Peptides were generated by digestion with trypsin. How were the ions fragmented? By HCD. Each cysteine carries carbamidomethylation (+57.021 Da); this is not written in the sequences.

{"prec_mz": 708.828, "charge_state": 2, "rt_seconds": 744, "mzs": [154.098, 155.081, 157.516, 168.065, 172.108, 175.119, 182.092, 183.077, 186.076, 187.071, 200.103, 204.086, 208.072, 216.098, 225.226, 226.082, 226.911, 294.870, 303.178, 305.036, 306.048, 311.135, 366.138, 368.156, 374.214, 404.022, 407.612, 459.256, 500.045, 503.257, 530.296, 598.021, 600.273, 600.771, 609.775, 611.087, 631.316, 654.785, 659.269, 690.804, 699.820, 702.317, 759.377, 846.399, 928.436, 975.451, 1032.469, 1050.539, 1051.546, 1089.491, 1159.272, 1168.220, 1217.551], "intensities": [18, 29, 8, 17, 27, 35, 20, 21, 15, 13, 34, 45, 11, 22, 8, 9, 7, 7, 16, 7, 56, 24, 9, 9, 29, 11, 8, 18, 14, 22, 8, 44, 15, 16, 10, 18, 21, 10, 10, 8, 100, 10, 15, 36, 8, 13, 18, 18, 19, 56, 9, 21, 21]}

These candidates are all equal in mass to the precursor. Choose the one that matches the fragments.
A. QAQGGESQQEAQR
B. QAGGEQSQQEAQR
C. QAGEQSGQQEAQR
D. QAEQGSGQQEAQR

Choose A, QAQGGESQQEAQR. The matched b and y ions number 12 for A, 9 for B, 8 for C and 8 for D.

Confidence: 99%
Assigned peaks:
m/z 172.108: a2
m/z 175.119: y1
m/z 182.092: b2-H2O
m/z 183.077: b2-NH3
m/z 187.071: int GE
m/z 200.103: b2
m/z 216.098: int SQ
m/z 303.178: y2
m/z 311.135: b3-NH3
m/z 368.156: b4-NH3
m/z 374.214: y3
m/z 503.257: y4
m/z 600.273: y11-H2O++
m/z 600.771: y11-NH3++
m/z 631.316: y5
m/z 699.820: prec-H2O++
m/z 759.377: y6
m/z 846.399: y7
m/z 975.451: y8
m/z 1032.469: y9
m/z 1089.491: y10
m/z 1217.551: y11